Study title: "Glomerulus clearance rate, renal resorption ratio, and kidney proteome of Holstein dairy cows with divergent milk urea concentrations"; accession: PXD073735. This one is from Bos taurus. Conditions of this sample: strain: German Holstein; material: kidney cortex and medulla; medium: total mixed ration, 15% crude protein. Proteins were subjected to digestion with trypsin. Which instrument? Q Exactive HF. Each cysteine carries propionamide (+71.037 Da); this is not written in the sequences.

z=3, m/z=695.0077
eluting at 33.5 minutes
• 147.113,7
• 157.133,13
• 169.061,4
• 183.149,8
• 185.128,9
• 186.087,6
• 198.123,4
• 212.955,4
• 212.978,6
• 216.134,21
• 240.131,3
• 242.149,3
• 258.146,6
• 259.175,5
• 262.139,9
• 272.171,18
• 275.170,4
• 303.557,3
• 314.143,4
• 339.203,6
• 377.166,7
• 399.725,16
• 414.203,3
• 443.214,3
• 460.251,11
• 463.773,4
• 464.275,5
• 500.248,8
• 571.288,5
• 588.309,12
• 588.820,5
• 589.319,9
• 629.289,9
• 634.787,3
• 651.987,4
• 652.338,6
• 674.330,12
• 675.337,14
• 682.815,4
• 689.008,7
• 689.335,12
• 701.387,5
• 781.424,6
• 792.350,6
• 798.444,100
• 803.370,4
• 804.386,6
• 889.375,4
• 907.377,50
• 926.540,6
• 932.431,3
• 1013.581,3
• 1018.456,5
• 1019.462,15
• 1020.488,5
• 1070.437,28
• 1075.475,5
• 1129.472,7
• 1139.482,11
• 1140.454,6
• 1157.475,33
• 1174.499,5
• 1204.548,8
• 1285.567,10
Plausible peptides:
1. ERVDEYDYSKPIQGQQK: very strong
Modifications: none
Formula: C90H139N25O32
Calculated mass: 2082.0018 Da
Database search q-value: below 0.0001
Precursor neutral mass: 2082.001 Da
Explained peaks: y1 (147.113), internal-QG (186.087), internal-SK-H2O (198.123), internal-SK (216.134), internal-IQ (242.149), y2-NH3 (258.146), y2 (275.170), internal-QGQ (314.143), internal-PIQ (339.203), y7(2+) (399.725), y4 (460.251), y8(2+) (463.773), b4 (500.248), y5-NH3 (571.288), y5 (588.309), y10(2+) (588.820), b5 (629.289), y16(3+) (651.987), internal-PIQGQQ (652.338), b11-H2O(2+) (682.815), precursor-H2O(3+) (689.008), precursor-NH3(3+) (689.335), y6 (701.387), y7-NH3 (781.424), b6 (792.350), y7 (798.444), b13-H2O(2+) (803.370), b7-H2O (889.375), b7 (907.377), y8 (926.540), y9 (1013.581), b8 (1070.437), a9 (1129.472), b9-NH3 (1140.454), b9 (1157.475), b10 (1285.567)